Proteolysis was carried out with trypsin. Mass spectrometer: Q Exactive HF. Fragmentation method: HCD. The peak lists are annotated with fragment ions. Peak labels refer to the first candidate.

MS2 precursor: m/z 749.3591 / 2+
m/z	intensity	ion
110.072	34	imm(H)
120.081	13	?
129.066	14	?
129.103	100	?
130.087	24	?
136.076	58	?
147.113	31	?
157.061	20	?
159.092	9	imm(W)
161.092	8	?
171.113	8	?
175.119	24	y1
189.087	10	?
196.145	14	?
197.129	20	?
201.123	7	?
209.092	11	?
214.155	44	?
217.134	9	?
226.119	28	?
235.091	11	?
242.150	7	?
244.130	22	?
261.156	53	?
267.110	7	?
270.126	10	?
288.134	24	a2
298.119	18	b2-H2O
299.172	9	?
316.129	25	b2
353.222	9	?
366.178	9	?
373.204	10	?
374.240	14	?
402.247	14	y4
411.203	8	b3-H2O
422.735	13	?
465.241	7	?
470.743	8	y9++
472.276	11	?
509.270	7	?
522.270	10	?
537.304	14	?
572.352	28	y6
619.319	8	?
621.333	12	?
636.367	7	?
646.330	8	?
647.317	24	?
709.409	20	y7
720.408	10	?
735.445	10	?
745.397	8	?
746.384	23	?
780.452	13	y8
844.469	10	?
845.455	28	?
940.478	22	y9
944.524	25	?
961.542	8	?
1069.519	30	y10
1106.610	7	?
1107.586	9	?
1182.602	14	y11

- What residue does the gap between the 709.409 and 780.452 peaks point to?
  The distance between the peaks is 71.043, which fits the residue mass of alanine (A), 71.037.

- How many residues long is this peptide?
  Residue count: 13.

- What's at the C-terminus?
  That is arginine (R).

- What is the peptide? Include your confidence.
  EWIEC[+57.0215]AHGIGGIR
Est. probability: 0.99
Looks chimeric with: QIGVEHVVVYINK (2+), giving y1 147.113, b2 242.150, y2 261.156, b3 299.172, y3 374.240, y4 537.304, y5 636.367, y6 735.445, b9 961.542